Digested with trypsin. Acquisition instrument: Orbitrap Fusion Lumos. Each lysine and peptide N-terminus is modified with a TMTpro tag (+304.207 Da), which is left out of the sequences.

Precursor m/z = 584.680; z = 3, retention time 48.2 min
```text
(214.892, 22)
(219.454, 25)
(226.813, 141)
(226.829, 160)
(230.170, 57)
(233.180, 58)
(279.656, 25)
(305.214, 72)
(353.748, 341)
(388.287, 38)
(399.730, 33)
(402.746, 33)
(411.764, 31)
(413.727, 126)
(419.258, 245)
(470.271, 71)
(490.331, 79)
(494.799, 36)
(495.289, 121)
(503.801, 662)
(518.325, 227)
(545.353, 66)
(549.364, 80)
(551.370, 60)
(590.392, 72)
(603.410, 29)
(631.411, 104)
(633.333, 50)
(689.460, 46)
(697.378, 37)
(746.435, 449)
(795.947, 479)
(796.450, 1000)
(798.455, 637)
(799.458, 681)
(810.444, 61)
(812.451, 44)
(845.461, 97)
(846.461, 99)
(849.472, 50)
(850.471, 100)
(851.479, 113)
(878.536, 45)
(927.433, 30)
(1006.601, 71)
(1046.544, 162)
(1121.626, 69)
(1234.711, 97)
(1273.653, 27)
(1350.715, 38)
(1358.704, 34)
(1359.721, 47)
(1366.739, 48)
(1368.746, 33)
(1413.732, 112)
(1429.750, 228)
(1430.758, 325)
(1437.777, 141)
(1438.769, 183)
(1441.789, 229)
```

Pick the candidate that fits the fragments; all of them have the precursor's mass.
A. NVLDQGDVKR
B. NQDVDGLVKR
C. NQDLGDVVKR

The answer is NVLDQGDVKR, option A. Ion matches (b and y): 11 for A, 3 for B and 3 for C.

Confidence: firm
Labelled peaks:
| m/z | ion |
|---|---|
| 503.801 | y6²⁺ |
| 746.435 | b4 |
| 353.748 | y3²⁺ |
| 419.258 | b1 |
| 518.325 | b2 |
| 1046.544 | b7 |
| 495.289 | y6-NH3²⁺ |
| 631.411 | b3 |
| 1234.711 | y8 |
| 490.331 | a2 |
| 305.214 | whole tag |
| 590.392 | y2-NH3 |
| 1006.601 | y6 |
| 1121.626 | y7 |
| 689.460 | y3-NH3 |
| 878.536 | y5 |
| 494.799 | y6-H2O²⁺ |
| 402.746 | y4-NH3²⁺ |
| 603.410 | a3 |